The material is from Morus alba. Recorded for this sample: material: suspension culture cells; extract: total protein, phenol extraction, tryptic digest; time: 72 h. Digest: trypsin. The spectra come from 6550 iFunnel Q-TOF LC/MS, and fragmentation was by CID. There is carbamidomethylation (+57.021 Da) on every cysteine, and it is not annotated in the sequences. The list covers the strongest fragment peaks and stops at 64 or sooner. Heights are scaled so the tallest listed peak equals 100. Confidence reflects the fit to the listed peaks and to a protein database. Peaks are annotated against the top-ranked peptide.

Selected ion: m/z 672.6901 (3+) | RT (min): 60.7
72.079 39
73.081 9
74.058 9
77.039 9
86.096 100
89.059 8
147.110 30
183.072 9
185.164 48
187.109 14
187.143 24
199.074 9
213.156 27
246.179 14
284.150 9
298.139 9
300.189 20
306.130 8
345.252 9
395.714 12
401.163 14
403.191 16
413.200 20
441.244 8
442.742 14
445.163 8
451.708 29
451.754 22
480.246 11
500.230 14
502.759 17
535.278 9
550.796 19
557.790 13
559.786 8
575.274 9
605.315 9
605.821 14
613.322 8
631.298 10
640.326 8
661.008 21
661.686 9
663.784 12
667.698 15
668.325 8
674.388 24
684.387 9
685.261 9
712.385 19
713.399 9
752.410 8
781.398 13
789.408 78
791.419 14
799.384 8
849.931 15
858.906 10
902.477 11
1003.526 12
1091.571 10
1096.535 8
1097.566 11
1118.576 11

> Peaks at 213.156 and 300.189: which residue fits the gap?
Peak-to-peak difference 87.033; matches serine (S), residue mass 87.032.

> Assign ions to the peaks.
147.110 [y1 +K] | 246.179 [y2 +V] | 345.252 [y3 +V] | 674.388 [y7] | 789.408 [y8 +D] | 902.477 [y9 +I] | 451.754 [y9(2+)] | 1003.526 [y10 +T] | 1118.576 [y11 +D] | 559.786 [y11(2+)] | 213.156 [b2 +LV] | 300.189 [b3 +S] | 613.322 [b6 +PSE] | 712.385 [b7 +V] | 442.742 [y9-H2O(2+)] | 849.931 [y17-H2O(2+)] | 781.398 [b8-H2O] | 1096.535 [b11-H2O] | 185.164 [a2] | 684.387 [a7] | 401.163 [int SPSE] | 413.200 [int PSEV] | 500.230 [int PSEVS] | 72.079 [immonium V] | 86.096 [immonium L/I] | 73.081 [immonium V M+1]

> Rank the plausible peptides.
LVSPSEVSVDTIDGGNTVVK
Confidence in the match: 99%

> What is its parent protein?
Dihydrolipoyl dehydrogenase (L484_026150, W9R882, Morus notabilis), residues 151 to 170.